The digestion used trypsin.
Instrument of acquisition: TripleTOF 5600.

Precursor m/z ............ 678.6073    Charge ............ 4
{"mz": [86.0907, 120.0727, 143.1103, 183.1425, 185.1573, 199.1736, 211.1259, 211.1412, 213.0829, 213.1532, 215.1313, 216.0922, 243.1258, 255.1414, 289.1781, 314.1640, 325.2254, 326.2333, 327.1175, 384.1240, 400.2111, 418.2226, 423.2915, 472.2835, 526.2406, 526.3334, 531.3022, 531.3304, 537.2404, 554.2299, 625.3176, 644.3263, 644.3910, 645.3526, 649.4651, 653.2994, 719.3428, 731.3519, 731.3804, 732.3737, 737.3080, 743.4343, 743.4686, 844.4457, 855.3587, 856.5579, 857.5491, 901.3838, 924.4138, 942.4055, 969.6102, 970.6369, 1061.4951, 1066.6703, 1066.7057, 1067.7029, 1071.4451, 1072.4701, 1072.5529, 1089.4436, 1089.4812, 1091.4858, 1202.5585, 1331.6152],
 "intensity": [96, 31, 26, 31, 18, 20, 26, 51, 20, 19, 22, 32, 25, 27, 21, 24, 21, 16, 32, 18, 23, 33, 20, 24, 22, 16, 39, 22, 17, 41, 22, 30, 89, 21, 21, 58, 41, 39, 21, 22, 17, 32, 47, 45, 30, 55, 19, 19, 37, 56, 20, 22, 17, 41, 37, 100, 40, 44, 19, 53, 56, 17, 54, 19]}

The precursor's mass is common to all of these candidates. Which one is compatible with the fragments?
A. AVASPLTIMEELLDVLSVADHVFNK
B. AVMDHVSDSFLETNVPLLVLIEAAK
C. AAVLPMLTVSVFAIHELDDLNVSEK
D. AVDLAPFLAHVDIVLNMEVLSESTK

Best fit: B
Looking at matched b and y ions, we get 0 for A, 12 for B, 0 for C and 0 for D.

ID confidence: very strong, 99%
Fragment ions: 400.21 = y4-18, 418.22 = y4, 526.24 = a5, 554.23 = b5, 644.39 = y6, 649.47 = internal PLLVLI, 653.30 = b6, 743.47 = y7, 855.36 = b8, 856.56 = y8, 942.41 = b9, 1066.67 = y10, 1071.45 = b10-18, 1089.48 = b10, 1202.56 = b11, 1331.62 = b12